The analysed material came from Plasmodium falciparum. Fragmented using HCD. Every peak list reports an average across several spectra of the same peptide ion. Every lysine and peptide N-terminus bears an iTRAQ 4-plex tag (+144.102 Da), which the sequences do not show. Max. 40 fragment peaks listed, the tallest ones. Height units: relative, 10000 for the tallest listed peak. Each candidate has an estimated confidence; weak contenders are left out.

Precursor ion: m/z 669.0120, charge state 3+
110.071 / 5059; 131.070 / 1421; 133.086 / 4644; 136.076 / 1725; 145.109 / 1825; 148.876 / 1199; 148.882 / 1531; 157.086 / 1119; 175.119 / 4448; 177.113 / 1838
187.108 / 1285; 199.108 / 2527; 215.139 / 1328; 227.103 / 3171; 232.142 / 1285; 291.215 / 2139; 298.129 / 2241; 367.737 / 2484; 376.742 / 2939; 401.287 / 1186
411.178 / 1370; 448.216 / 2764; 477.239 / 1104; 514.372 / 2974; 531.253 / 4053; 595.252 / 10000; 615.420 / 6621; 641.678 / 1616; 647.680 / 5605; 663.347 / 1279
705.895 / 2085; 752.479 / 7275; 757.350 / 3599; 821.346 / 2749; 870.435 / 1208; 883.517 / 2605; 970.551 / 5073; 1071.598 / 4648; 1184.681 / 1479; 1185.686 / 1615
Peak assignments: y(1) (175.119); y(3) (401.287); y(4) (514.372); y(5) (615.420); y(6) (752.479); y(6)++ (376.742); y(7) (883.517); y(8) (970.551); y(9) (1071.598); y(10) (1184.681); y(12)++ (705.895); b(1) (232.142); b(3) (448.216); b(4) (595.252); b(6) (821.346); y(6)-H2O++ (367.737); b(4)-CH4SO (531.253); b(6)-CH4SO (757.350); b(7)-CH4SO (870.435); parent-CH4SO+++ (647.680); int. PE-CO (199.108); int. LT (215.139); int. PE (227.103); immonium H (110.071); cleaved tag (145.109); y(10) isotope (1185.686)
Candidates, best first:
  SSEM(+15.99)PELTSMHTLLLR [99%]
Modified residues: oxidation on M4; Formula: C82[13C]3H145N22[15N]O28S2; Cleavages seen: 12 of 15